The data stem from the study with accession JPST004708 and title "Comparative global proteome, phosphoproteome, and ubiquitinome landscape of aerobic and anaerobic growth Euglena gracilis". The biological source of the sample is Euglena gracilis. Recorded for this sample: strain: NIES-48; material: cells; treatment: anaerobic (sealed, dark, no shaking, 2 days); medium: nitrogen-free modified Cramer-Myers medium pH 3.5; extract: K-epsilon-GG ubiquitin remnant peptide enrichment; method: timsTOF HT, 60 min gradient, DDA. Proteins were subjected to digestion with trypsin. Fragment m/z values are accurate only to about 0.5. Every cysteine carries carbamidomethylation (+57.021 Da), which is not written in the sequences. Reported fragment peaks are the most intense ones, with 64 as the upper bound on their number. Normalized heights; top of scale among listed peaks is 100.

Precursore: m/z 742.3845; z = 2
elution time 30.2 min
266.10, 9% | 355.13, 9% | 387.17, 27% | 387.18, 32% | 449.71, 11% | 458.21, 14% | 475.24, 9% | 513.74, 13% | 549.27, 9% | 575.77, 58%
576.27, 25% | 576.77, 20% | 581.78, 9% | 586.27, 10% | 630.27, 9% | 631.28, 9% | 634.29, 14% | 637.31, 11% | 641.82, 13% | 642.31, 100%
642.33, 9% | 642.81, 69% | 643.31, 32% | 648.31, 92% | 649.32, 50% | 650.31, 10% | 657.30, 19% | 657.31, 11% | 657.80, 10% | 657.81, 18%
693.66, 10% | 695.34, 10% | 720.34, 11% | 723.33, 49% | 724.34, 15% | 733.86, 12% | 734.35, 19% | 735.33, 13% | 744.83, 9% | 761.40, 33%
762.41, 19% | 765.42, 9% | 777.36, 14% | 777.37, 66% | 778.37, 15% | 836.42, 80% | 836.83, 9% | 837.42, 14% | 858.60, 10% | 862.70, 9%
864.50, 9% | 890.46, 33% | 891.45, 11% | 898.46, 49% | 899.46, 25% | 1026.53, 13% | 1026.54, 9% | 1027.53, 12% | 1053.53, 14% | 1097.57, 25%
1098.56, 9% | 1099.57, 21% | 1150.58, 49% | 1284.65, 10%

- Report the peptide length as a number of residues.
  Residue count: 12.

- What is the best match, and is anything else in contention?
  TVWAQHLPEQFK
Conf.: confident
Alternative assignments: none

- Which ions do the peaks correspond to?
  648.31: y5
761.40: y6
898.46: y7
449.71: y7++
1026.53: y8
513.74: y8++
1097.57: y9
549.27: y9++
642.31: y10++
387.18: b3
458.21: b4
586.27: b5
723.33: b6
836.42: b7
630.27: y5-H2O
695.34: a6
649.32: y5 13C
724.34: b6 13C
762.41: y6 13C
899.46: y7 13C
1098.56: y9 13C

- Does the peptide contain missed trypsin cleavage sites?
  There are none.

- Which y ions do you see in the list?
  y5, y6, y7, y8, y9 and y10.

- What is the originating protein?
  60S large subunit ribosomal protein uL3 (A0A7L5NVJ1), residues 104 to 115.

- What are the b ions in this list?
  b3, b4, b5, b6 and b7.